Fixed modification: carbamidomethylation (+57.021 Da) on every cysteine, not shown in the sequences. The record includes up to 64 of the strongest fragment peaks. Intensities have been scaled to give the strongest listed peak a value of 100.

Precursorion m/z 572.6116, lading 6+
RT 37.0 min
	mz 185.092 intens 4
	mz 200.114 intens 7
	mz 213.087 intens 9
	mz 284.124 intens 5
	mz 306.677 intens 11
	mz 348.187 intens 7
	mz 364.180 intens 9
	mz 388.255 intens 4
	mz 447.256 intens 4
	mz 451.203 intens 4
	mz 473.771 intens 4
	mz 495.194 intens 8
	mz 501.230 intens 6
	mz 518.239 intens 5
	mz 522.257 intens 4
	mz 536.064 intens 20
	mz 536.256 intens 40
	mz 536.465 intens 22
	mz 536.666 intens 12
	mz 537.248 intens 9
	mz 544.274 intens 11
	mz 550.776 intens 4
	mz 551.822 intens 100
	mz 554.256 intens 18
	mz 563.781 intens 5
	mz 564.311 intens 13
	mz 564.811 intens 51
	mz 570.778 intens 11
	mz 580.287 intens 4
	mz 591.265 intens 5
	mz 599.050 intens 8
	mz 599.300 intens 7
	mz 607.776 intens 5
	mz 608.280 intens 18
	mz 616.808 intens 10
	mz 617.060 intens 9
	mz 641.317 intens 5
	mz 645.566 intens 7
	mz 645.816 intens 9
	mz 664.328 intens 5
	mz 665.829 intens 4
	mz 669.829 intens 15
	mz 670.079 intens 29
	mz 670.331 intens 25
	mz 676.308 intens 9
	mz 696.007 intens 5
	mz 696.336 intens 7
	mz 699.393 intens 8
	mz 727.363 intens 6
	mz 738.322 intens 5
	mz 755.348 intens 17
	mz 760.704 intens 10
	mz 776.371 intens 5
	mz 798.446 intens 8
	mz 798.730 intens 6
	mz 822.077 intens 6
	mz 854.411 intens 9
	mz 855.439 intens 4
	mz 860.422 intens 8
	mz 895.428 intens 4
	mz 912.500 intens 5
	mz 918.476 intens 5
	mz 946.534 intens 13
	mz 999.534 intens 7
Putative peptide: NENHLFPDAIGHHIQGVTVHDGEWDSHGALK (about even); alternatively NENHLFPDAIGHHIQGVTVHDGEWDSHGAIK (about even)
The sequence fits with Ile and with Leu.
Annotated peaks for the first candidate:
388.255  y4
306.677  y6²⁺
727.363  y7
607.776  y11²⁺
676.308  y12²⁺
451.203  y12³⁺
776.371  y14²⁺
854.411  y16²⁺
696.007  y19³⁺
760.704  y21³⁺
822.077  y23³⁺
860.422  y24³⁺
495.194  b4
608.280  b5
755.348  b6
895.428  y8-H2O
738.322  b6-NH3
580.287  a5
696.336  y19³⁺ 13C

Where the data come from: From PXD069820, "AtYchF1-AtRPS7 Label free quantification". Source organism: Arabidopsis thaliana. Label-free proteomics of Arabidopsis seedlings overexpressing AtYchF1 or AtRPS7 in their respective knockdown mutant backgrounds. Lines expressing interaction-deficient mutant forms are included to assess the functional significance of the YchF1–RPS7 interaction, with Columbia wild type as a control. Total protein from 11-day-old whole seedlings, chloroform-methanol precipitation, urea lysis, DTT/iodoacetamide, overnight tryptic digestion, C18 desalting; label-free LC-MS/MS on an Orbitrap Fusion Lumos. Sample details: material: whole seedlings; time: 11 days old. Digested with trypsin. The measurements used Orbitrap Fusion Lumos as the mass spectrometer and HCD for fragmentation.